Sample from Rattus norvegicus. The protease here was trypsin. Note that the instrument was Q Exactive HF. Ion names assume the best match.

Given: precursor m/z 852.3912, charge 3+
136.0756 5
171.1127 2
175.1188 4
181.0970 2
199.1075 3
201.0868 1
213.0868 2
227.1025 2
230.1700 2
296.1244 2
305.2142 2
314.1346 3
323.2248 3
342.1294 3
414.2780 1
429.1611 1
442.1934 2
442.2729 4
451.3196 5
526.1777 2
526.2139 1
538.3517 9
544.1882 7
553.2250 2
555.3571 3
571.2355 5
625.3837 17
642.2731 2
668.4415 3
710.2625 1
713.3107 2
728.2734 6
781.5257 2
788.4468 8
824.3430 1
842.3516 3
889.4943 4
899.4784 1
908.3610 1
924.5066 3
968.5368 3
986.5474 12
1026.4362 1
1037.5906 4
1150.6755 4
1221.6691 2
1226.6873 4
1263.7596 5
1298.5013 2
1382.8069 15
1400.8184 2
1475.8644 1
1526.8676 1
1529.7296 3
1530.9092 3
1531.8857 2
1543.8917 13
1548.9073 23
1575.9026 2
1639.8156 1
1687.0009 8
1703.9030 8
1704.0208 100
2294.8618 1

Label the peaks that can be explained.
451.3196 (y1) | 538.3517 (y2) | 625.3837 (y3) | 788.4468 (y4) | 889.4943 (y5) | 986.5474 (y6) | 1529.7296 (y11) | 201.0868 (b2) | 642.2731 (b7) | 713.3107 (b8) | 842.3516 (b9) | 1026.4362 (b11) | 968.5368 (y6-H2O) | 824.3430 (b9-H2O) | 296.1244 (int. PDT-H2O) | 314.1346 (int. PDT) | 342.1294 (int. PED) | 429.1611 (int. SPED) | 442.1934 (int. PDTGA) | 526.2139 (int. PSPED) | 544.1882 (int. PEDSD) | 571.2355 (int. PDTGAE) | 136.0756 (immonium Y) | 305.2142 (intact tag)

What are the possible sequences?
EAAPDTGAEPSPEDSDPTYSSK[TMTpro] - confident, 99%

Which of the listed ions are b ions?
b2, b7, b8, b9 and b11.

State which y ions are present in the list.
y1, y2, y3, y4, y5, y6 and y11.

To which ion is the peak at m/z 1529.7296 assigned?
The ion y11 gives the peak at m/z 1529.7296; it corresponds to the last 11 residues (PEDSDPTYSSK), charge 1+.